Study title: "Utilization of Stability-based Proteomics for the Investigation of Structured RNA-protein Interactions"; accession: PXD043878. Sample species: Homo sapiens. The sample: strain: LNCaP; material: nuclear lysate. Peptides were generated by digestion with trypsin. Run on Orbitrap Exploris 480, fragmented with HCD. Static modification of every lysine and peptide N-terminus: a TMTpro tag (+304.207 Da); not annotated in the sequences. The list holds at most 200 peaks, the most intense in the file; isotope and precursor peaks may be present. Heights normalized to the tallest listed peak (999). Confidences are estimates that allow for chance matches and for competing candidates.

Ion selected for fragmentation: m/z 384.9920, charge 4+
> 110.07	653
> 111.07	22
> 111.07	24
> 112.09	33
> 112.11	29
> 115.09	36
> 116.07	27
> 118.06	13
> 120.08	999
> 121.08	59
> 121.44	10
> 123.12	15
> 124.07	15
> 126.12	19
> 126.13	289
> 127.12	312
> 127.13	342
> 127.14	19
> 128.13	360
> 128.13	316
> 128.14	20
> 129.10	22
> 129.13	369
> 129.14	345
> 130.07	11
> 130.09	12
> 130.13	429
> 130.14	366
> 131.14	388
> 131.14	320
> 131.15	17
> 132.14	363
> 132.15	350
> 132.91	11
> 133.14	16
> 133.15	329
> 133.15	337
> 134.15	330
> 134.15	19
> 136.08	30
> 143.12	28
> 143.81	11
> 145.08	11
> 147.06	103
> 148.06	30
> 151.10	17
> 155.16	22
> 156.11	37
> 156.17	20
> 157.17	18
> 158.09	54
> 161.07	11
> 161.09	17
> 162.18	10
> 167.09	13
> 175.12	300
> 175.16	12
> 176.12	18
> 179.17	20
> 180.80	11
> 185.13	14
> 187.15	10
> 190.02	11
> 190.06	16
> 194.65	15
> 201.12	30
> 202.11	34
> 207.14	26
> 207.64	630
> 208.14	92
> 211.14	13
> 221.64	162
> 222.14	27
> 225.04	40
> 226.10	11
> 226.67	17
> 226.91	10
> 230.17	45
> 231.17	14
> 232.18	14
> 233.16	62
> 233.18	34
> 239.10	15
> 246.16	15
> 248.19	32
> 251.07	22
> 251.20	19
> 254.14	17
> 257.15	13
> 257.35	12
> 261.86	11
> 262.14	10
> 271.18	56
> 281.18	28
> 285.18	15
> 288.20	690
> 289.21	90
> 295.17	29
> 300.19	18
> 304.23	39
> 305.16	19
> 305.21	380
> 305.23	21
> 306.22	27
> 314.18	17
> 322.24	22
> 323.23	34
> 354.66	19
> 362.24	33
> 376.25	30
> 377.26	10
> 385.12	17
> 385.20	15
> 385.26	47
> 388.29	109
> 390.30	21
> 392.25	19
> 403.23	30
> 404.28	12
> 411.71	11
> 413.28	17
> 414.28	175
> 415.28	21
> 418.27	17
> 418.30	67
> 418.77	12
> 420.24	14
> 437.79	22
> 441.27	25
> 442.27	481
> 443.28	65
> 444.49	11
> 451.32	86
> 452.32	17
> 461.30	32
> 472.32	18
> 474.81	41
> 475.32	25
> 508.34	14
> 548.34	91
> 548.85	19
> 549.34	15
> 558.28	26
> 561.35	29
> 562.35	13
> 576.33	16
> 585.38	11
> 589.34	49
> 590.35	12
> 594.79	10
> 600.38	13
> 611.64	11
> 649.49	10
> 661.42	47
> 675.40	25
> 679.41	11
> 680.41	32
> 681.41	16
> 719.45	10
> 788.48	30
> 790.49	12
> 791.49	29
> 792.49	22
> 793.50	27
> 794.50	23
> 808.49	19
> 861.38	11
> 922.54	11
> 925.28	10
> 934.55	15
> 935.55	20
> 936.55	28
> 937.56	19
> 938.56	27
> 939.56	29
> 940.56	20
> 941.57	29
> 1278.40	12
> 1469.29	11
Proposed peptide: HFIKDIR
Confidence: firm
Calculated monoisotopic mass: 1535.9433 Da
Bonds covered: 6 of 6
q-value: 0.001
Taxon: Homo sapiens
Observed mass: 1535.939 Da
Marked peaks:
110.07,Imm-H
111.07,Imm-H M+1
112.09,Imm-R-NH3
120.08,Imm-F
121.08,Imm-F M+1
126.12,tag reporter
126.13,tag reporter
127.12,tag reporter
127.13,tag reporter
127.14,tag reporter
128.13,tag reporter
128.13,tag reporter
128.14,tag reporter
129.13,tag reporter
129.14,tag reporter
130.13,tag reporter
130.14,tag reporter
131.14,tag reporter
131.14,tag reporter
131.15,tag reporter
132.14,tag reporter
132.15,tag reporter
133.14,tag reporter
133.15,tag reporter
133.15,tag reporter
134.15,tag reporter
134.15,tag reporter
158.09,y1-NH3
175.12,y1
176.12,y1 M+1
221.64,b1^2
222.14,b1^2 M+1
271.18,y2-NH3
288.20,y2
289.21,y2 M+1
295.17,b2^2
305.21,intact tag
306.22,intact tag M+1
403.23,y3
414.28,a1
415.28,a1 M+1
418.27,y4^2
418.77,y4^2 M+1
442.27,b1
443.28,b1 M+1
474.81,y5^2
548.34,int(KD)
549.34,int(KD) M+1
561.35,a2
562.35,a2 M+1
589.34,b2
590.35,b2 M+1
661.42,int(IKD)
808.49,int(FIKD)